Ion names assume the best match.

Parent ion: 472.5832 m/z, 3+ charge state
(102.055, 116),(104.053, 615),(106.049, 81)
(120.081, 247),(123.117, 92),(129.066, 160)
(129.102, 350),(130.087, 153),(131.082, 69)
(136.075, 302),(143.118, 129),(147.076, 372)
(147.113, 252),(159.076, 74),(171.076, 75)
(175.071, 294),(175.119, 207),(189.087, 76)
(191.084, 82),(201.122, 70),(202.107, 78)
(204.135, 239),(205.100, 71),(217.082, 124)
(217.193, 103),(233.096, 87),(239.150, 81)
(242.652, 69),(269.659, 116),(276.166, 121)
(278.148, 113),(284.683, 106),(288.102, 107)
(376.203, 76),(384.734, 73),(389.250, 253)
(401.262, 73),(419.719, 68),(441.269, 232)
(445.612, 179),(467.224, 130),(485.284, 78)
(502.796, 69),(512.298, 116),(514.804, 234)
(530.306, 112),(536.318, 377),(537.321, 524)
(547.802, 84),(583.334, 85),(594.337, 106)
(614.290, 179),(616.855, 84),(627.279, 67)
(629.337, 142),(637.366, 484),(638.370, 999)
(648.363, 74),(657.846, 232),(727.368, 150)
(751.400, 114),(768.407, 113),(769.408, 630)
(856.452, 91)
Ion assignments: 147.113 y1, 204.135 y2, 627.279 y5, 547.802 y9 2+, 629.337 y10 2+, 657.846 y11 2+, 159.076 b2, 129.102 y1-H2O, 130.087 y1-NH3, 131.082 a2, 102.055 imm. E, 104.053 imm. M, 136.075 imm. Y
Interpretation: TGYIRVVMYEGK
Conf.: firm, 99%
Modified residues: none | Precursor mass error: -0.1 ppm | Matched intensity: 24% | Bonds covered: 6 of 11 | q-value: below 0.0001 | Observed mass: 1414.728 Da
Likely also present: SSMTFLTR (2+), giving 175.071 b2, 175.119 y1, 276.166 y2, 389.250 y3, 536.318 y4, 637.366 y5, 768.407 y6

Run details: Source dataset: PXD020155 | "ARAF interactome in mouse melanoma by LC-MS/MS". Organism(s): Mus musculus. Digestion: trypsin. Instrument and fragmentation method: Q Exactive HF-X, HCD.